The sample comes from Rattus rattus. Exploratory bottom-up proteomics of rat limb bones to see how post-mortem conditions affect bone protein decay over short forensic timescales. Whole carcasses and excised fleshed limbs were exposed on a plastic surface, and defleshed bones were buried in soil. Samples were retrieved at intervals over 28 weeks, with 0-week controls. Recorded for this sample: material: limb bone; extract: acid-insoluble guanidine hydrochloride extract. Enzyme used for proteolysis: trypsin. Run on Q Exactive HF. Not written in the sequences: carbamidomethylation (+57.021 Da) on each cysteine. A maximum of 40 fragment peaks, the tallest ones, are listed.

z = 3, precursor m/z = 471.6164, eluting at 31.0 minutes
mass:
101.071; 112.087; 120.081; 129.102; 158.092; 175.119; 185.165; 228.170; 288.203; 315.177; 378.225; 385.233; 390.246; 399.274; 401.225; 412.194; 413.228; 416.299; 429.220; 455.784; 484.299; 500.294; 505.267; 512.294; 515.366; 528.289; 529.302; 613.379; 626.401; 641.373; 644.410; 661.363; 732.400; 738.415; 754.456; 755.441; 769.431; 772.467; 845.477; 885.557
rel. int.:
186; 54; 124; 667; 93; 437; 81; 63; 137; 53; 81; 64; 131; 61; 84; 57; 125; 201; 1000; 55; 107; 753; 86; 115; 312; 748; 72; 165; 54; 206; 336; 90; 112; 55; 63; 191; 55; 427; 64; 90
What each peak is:
101.071	imm. Q
112.087	imm. R-NH3
158.092	b3++
175.119	y1
228.170	int(VK)
288.203	y2
315.177	b3
378.225	y6-NH3++
399.274	y3-NH3
401.225	a4
412.194	b4-NH3
416.299	y3
429.220	b4
484.299	y8-NH3++
500.294	a5
515.366	y4
528.289	b5
613.379	a6
626.401	y5-H2O
641.373	b6
644.410	y5
754.456	y6-H2O
755.441	y6-NH3
769.431	b7
772.467	y6
885.557	y7
Proposed peptide: RGTNVLQEVKLR (99%)
Mods: none; Elemental formula: C60H109N21O18; Calculated mass: 1411.8259 Da; Error: +1.0 ppm; Explained intensity: 77%; Backbone bonds with an ion: 9 of 11; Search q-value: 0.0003; Protein match: Cathepsin G (Ctsg, P17977); Neutral mass: 1411.827 Da; Order not shown by the fragments: R1-T3